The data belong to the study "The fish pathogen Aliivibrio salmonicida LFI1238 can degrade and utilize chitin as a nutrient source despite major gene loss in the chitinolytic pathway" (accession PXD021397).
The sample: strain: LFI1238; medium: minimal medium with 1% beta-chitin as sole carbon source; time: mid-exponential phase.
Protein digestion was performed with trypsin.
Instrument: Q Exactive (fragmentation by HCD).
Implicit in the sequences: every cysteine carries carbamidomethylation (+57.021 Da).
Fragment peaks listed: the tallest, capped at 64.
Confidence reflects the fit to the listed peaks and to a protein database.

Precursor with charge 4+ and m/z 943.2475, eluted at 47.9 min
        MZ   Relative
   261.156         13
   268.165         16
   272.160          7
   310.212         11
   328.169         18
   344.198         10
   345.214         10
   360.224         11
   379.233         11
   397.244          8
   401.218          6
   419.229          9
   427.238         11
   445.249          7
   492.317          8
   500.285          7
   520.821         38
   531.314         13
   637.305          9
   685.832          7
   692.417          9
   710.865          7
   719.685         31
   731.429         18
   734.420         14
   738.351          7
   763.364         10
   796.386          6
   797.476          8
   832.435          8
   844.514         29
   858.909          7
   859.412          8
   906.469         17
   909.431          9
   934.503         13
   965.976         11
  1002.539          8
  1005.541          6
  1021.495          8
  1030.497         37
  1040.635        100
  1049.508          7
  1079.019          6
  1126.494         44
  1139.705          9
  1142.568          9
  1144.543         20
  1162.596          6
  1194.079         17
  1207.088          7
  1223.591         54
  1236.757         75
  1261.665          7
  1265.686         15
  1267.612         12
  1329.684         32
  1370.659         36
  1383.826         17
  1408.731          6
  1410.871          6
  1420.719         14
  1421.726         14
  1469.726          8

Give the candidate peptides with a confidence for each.
1. NVQTGHTLCDPKHEVTLEPMVFPVPVISISVTPK (99%)

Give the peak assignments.
1040.635: y10
1236.757: y12
1126.494: b10
520.821: y10 2+
1030.497: b18 2+
719.685: b19 3+
844.514: y8
1144.543: b20 2+
328.169: int. PMV
731.429: y7
1194.079: b21 2+
1383.826: y13
531.314: y5
1267.612: b22 2+
310.212: int. PVI
965.976: b17 2+
345.214: y3
344.198: int. VFP
763.364: b20 3+
692.417: y13 2+
909.431: b16 2+
637.305: b6
1139.705: y11
859.412: b15 2+ M+1
397.244: int. PVIS
1021.495: b18-H2O 2+
738.351: b7
858.909: b15 2+
1079.019: b19 2+
796.386: b21 3+

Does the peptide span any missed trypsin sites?
Number missed: 1, directly after K12.